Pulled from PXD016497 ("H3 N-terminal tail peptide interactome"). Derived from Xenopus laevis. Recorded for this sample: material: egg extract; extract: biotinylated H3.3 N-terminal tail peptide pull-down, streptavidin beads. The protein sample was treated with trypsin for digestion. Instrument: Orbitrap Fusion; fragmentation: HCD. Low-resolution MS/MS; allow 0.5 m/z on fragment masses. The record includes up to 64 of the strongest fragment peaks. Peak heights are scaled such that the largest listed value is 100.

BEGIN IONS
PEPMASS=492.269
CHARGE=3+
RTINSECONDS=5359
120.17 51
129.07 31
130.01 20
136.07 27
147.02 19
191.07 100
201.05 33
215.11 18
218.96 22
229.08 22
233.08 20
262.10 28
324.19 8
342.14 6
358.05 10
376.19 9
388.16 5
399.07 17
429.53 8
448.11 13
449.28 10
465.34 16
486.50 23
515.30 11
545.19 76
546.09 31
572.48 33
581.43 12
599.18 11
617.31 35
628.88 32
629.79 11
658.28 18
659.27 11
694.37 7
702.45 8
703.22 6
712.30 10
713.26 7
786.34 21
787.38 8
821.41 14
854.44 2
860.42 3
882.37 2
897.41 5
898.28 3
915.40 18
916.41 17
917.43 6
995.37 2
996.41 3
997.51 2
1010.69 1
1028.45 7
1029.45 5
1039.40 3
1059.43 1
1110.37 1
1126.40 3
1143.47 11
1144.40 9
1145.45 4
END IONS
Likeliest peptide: AFLDIEKLPWDK (99%)
Mods: none
Backbone bonds with an ion: 11 of 11
Observed mass: 1473.785 Da
Fragment assignments: 120.17 immonium F; 129.07 y1-H2O; 147.02 y1; 191.07 a2; 201.05 b2-H2O; 218.96 b2; 262.10 y2; 448.11 y3; 486.50 parent-H2O^3+; 545.19 y4; 546.09 y4 13C; 572.48 y9^2+; 628.88 y10^2+; 658.28 y5; 702.45 y11^2+; 786.34 y6; 787.38 y6 13C; 897.41 y7-H2O; 898.28 y7-H2O 13C; 915.40 y7; 1028.45 y8; 1029.45 y8 13C; 1143.47 y9; 1144.40 y9 13C